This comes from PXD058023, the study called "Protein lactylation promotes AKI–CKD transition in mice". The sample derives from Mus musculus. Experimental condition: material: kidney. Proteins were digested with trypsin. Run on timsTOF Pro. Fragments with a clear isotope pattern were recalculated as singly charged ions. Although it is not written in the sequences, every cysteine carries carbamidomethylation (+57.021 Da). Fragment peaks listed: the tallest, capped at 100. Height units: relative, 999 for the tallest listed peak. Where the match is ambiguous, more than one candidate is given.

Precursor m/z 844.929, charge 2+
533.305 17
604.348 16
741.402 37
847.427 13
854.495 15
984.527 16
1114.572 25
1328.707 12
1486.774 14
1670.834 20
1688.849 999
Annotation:
y5 533.305
y6 604.348
y7 741.402
y8 854.495
y10 1114.572
y11 1328.707
y13 1486.774
precursor 1688.849
Putative peptide: MAASK[hydroxyisobutyryl]MELHALSTGR (40%); or something else (60%)
Observed mass: 1687.843 Da